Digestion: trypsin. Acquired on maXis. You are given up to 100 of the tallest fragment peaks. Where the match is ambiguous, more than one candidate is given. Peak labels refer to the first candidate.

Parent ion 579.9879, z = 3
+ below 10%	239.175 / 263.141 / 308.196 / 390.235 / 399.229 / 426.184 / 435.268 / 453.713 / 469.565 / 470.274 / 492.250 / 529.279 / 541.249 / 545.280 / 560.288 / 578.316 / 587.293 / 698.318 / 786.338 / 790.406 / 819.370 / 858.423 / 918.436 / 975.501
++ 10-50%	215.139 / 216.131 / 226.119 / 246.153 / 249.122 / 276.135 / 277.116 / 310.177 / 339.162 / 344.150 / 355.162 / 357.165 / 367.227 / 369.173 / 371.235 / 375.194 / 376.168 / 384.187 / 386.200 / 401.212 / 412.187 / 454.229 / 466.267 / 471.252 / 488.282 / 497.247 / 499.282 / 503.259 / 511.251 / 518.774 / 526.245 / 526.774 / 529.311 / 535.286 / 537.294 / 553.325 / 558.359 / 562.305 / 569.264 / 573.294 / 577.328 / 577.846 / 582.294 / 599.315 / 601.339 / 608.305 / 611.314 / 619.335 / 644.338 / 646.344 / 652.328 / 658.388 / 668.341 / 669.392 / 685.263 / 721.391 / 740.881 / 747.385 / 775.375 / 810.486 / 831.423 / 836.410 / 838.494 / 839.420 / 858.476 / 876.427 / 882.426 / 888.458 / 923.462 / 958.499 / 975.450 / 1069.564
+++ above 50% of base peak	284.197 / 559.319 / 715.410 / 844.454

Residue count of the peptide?
Its length is 17 residues.

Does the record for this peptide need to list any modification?
None.

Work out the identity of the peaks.
246.153 = y2, 488.282 = y4, 559.319 = y5, 658.388 = y6, 715.410 = y7, 844.454 = y8, 1069.564 = y10, 535.286 = y10 2+, 599.315 = y11 2+, 284.197 = b3, 669.392 = b7, 470.274 = y4-H2O, 471.252 = y4-NH3, 526.774 = y10-NH3 2+, 355.162 = int PQE, 511.251 = int PQEGV

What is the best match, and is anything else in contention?
1. VALLSGQPQEGVAIEAR - 99%